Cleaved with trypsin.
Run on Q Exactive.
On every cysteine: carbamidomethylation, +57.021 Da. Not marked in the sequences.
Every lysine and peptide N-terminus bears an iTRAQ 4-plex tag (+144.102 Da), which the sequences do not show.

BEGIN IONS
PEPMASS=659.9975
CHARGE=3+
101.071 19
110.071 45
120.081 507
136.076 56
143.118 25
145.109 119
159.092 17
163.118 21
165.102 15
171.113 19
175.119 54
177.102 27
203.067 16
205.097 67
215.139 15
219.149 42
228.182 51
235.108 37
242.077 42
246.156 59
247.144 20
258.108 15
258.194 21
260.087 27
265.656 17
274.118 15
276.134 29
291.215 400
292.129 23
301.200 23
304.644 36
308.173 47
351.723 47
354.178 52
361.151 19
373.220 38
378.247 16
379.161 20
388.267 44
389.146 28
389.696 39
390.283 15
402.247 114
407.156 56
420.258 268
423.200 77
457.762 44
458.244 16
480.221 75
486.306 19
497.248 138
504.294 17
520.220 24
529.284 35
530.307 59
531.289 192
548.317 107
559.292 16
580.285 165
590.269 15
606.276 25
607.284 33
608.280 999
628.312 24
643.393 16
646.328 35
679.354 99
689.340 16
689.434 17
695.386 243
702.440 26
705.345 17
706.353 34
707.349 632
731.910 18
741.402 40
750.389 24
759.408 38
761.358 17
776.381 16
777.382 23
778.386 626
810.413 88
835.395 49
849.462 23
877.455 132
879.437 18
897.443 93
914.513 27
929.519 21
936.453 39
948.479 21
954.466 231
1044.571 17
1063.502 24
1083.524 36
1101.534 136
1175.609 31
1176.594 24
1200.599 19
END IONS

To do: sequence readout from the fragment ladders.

Precursor at m/z 659.9975 and 3+, hence neutral mass 1976.971 Da.

The y-ion series, read from the C-terminus, with a start of 19.018 (water plus a proton):
y1 291.215: +272.197 = K(+144.10)
y2 420.258: +129.043 = E
y3 548.317: +128.059 = Q
y4 695.386: +147.069 = F
y5 810.413: +115.027 = D
y6 897.443: +87.030 = S
y7 954.466: +57.023 = G
y8 1101.534: +147.068 = F
y9 1200.599: +99.065 = V
Delta mass, final y ion to intact peptide (MH+): 777.38 = a gap (residues unknown)

The b-ion series, read from the N-terminus, with a start of 1.007 (one proton):
b1 308.173: +307.166 = Y with the terminal +144.10
b2 423.200: +115.027 = D
b3 480.221: +57.021 = G
b4 608.280: +128.059 = Q
b5 707.349: +99.069 = V
b6 778.386: +71.037 = A
b7 877.455: +99.069 = V

The peptide comes out as YDGQVAVFGSDFQEK, calculated mass 1976.972 Da.

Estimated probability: 99%
Fragment matches:
291.215	y1
420.258	y2
548.317	y3
695.386	y4
810.413	y5
897.443	y6
954.466	y7
1101.534	y8
1200.599	y9
308.173	b1
423.200	b2
480.221	b3
608.280	b4
707.349	b5
778.386	b6
877.455	b7
402.247	y2-18
530.307	y3-18
531.289	y3-17
265.656	y3-18^2
879.437	y6-18
936.453	y7-18
1083.524	y8-18
590.269	b4-18
689.340	b5-18
761.358	b6-17
580.285	a4
679.354	a5
750.389	a6
849.462	a7
143.118	internal-VA-28
171.113	internal-VA
177.102	internal-FG-28
203.067	internal-SD
205.097	internal-FG
219.149	internal-VF-28
242.077	internal-GSD-18
247.144	internal-VF
258.108	internal-QE
260.087	internal-GSD
274.118	internal-FGS-18
276.134	internal-FQ
292.129	internal-FGS
407.156	internal-FGSD
101.071	Imm-Q
120.081	Imm-F
136.076	Imm-Y
145.109	intact tag